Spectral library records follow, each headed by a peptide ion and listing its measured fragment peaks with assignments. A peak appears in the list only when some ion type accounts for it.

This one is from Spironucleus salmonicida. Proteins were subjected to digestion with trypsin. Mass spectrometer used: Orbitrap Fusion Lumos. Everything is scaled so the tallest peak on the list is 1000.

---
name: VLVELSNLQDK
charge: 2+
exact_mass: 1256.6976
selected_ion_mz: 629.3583
mz_array: [185.164,213.159,704.355,817.438,946.479,996.575,1045.549]
intensity_array: [470,302,1000,434,998,468,533]
annotation: ["a(2)","b(2)","y(6)","y(7)","y(8)","b(9)","y(9)"]
Certainty: 99%

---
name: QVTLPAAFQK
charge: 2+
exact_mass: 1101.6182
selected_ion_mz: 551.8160
mz_array: [120.081,200.139,228.133,276.133,312.154,387.201,422.238,493.277,542.808,564.310,661.364,663.378,875.495]
intensity_array: [27,166,57,49,149,44,63,71,64,58,1000,166,395]
annotation: ["F immonium","a(2)","b(2)","int(FQ)","b(3)-NH3","int(PAAF)","y(3)","y(4)","precursor-H2O++","y(5)","y(6)","b(7)-H2O","y(8)"]
Certainty: 99%

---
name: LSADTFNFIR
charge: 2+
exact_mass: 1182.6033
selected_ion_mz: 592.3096
mz_array: [173.128,183.112,201.122,274.101,549.312,696.382,797.429,912.453,983.490,1070.518]
intensity_array: [110,156,95,93,186,689,766,694,1000,997]
annotation: ["a(2)","b(2)-H2O","b(2)","int(SAD)","y(4)","y(5)","y(6)","y(7)","y(8)","y(9)"]
Certainty: 99%

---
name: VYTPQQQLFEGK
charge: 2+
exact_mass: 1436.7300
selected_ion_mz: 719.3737
mz_array: [136.075,204.134,226.117,235.143,263.138,265.116,315.164,333.175,354.175,364.185,480.244,482.235,529.267,537.780,579.297,588.303,593.326,661.328,704.362,721.384,742.382,832.421,849.440,960.476,977.502,1074.553,1175.601]
intensity_array: [325,319,190,675,607,148,68,153,65,164,227,123,126,857,142,280,157,66,53,57,65,140,202,109,74,1000,250]
annotation: ["Y immonium","y(2)","int(PQ)","a(2)","b(2)","int(YT)","y(3)-H2O","y(3)","int(PQQ)","b(3)","y(4)","int(PQQQ)","y(9)-NH3++","y(9)++","y(10)-H2O++","y(10)++","y(5)","y(11)-NH3++","y(6)-NH3","y(6)","int(PQQQLF)","y(7)-NH3","y(7)","y(8)-NH3","y(8)","y(9)","y(10)"]
Certainty: 99%

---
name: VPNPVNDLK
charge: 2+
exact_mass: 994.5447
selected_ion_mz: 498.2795
mz_array: [129.102,147.112,169.133,184.107,197.128,212.102,229.117,260.196,311.169,426.197,448.744,489.265,637.292,685.385,736.361,799.430]
intensity_array: [194,110,48,64,78,452,70,327,77,250,641,63,90,1000,86,307]
annotation: ["y(1)-H2O","y(1)","a(2)","int(PN-CO)","b(2)","int(PN)","int(DL)","y(2)","b(3)","int(PVND)","y(8)++","y(4)","int(PNPVND)","y(6)","b(7)","y(7)"]
Certainty: 99%

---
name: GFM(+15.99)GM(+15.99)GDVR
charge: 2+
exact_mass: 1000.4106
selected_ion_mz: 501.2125
mz_array: [120.081,175.119,177.102,205.097,257.160,274.187,288.133,352.132,367.168,389.212,399.167,446.235,469.213,529.272,586.294,593.270,650.291,664.240,733.329,797.327]
intensity_array: [210,148,457,241,25,1000,49,88,232,27,127,207,86,103,531,30,697,29,420,183]
annotation: ["F immonium","y(1)","a(2)","b(2)","y(2)-NH3","y(2)","y(5)-H2O++","b(3)","y(7)-CH4SO++","y(3)","y(7)++","y(4)","precursor-CH4SO++","y(5)-CH4SO","y(6)-CH4SO","y(5)","y(6)","b(7)-CH4SO","y(7)-CH4SO","y(7)"]
Certainty: 99%